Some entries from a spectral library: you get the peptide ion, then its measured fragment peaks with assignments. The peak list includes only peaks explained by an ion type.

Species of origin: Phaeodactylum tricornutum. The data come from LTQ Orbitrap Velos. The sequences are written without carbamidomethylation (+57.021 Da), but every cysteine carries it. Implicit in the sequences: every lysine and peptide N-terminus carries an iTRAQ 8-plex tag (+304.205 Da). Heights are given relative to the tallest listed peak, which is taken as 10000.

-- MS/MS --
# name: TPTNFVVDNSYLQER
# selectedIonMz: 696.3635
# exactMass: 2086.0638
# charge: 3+
1. 136.076/1130 imm Y
2. 175.119/1526 y1
3. 295.141/996 int(PTN-H2O)
4. 313.149/801 int(PTN)
5. 406.259/4355 b1
6. 415.195/677 y3-NH3
7. 432.220/1174 y3
8. 545.304/1490 y4
9. 604.359/984 b3
10. 708.368/2396 y5
11. 718.401/7983 b4
12. 795.399/2188 y6
13. 837.476/1471 a5
14. 865.469/7222 b5
15. 892.417/892 y7-NH3
16. 909.443/4167 y7
17. 947.515/536 b6-NH3
18. 964.541/2233 b6
19. 1007.439/1685 y8-NH3
20. 1024.470/6924 y8
21. 1105.528/792 y9-H2O
22. 1106.511/2059 y9-NH3
23. 1123.539/10000 y9
24. 1205.585/569 y10-NH3
25. 1222.608/2089 y10
Certainty: 99%

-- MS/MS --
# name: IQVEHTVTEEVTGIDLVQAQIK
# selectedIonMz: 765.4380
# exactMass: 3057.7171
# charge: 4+
1. 101.071/736 imm Q
2. 143.118/420 int(GI-CO)
3. 171.113/552 int(GI)
4. 200.103/860 int(QA)
5. 201.124/577 int(TV)
6. 228.135/843 int(QV)
7. 229.118/900 int(VE)
8. 328.161/412 int(QAQ)
9. 387.188/1967 int(EVTG)
10. 418.292/440 b1
11. 451.314/5518 y1
12. 497.780/617 b6-H2O²⁺
13. 506.788/672 b6²⁺
14. 556.322/551 b7²⁺
15. 564.398/3909 y2
16. 606.846/800 b8²⁺
17. 671.368/2162 b9²⁺
18. 674.451/417 y3-H2O
19. 675.429/1036 y3-NH3
20. 692.458/2488 y3
21. 726.883/443 b10-H2O²⁺
22. 735.889/10000 b10²⁺
23. 763.495/3315 y4
24. 785.424/4658 b11²⁺
25. 826.943/1548 b12-H2O²⁺
26. 827.441/2032 b12-NH3²⁺
27. 835.948/2827 b12²⁺
28. 855.453/3306 b13-H2O²⁺
29. 864.457/3132 b13²⁺
30. 874.529/955 y5-NH3
31. 891.553/2622 y5
32. 911.518/430 b5
33. 921.000/454 b14²⁺
34. 969.510/937 b15-H2O²⁺
35. 978.514/7607 b15²⁺
36. 990.621/391 y6
37. 1035.057/563 b16²⁺
38. 1035.557/983 b16²⁺ isotope
39. 1084.584/470 b17²⁺
Certainty: 99%

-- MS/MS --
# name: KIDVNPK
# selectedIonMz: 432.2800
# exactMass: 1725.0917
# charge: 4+
1. 229.118/286 int(ID)
2. 274.687/3757 y2²⁺
3. 305.205/434 tag ion
4. 369.256/2500 b1²⁺
5. 425.797/1305 b2²⁺
6. 428.020/225 precursor-NH3⁴⁺
7. 451.314/2280 y1
8. 483.312/10000 b3²⁺
9. 532.846/1881 b4²⁺
10. 548.367/3991 y2
11. 589.868/2825 b5²⁺
Certainty: 99%